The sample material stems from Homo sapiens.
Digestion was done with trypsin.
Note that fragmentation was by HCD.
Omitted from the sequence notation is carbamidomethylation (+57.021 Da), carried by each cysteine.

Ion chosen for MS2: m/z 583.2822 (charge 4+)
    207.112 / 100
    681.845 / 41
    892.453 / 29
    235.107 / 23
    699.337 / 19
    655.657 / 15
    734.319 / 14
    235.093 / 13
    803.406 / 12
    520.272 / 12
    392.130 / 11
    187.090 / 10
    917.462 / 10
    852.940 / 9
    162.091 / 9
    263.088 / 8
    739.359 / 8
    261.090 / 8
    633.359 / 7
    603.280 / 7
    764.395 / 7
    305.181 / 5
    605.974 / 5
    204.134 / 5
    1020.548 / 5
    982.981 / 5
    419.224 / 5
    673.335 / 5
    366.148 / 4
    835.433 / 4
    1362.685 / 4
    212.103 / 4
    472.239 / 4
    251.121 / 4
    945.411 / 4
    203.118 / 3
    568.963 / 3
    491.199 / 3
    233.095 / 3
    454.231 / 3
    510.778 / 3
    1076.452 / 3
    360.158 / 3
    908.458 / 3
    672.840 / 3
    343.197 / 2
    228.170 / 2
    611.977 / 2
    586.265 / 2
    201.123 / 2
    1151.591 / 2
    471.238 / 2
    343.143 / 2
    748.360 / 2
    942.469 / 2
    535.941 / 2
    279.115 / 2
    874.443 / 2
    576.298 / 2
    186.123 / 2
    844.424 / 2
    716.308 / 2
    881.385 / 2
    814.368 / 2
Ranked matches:
* SFMMEVKDPNMKGAMLTNTGK | confident, 99%
Calculated monoisotopic mass: 2329.0939 Da
Protein: E3 ubiquitin-protein ligase RBBP6 (RBBP6, Q7Z6E9)
Neutral mass: 2329.100 Da
Residues the ladder does not order: P9-N10, G20-K21
What each peak is: 186.123 [y2-H2O+]; 204.134 [y2+]; 207.112 [a2+]; 212.103 [internal PN]; 228.170 [internal VK]; 233.095 [internal ME-CO]; 235.093 [internal MM-CO]; 235.107 [b2+]; 251.121 [internal FM-CO]; 261.090 [internal ME]; 263.088 [internal MM]; 279.115 [internal FM]; 305.181 [y3+]; 343.143 [internal PNM]; 343.197 [internal VKD]; 360.158 [internal MEV]; 366.148 [b3+]; 392.130 [internal MME]; 419.224 [y4+]; 471.238 [internal PNMK]; 472.239 [internal EVKD]; 491.199 [internal MMEV]; 510.778 [y10++]; 520.272 [y5+]; 535.941 [y15+++]; 568.963 [y16+++]; 576.298 [y11++]; 611.977 [y17+++]; 633.359 [y6+]; 655.657 [y18+++]; 672.840 [y13-H2O++]; 673.335 [y13-NH3++]; 681.845 [y13++]; 699.337 [y19+++]; 739.359 [y14++]; 748.360 [y20+++]; 764.395 [y7+]; 803.406 [y15++]; 835.433 [y8+]; 844.424 [y16-NH3++]; 852.940 [y16++]; 874.443 [y9-H2O+]; 892.453 [y9+]; 908.458 [y17-H2O++]; 917.462 [y17++]; 982.981 [y18++]; 1020.548 [y10+]; 1151.591 [y11+]; 1362.685 [y13+]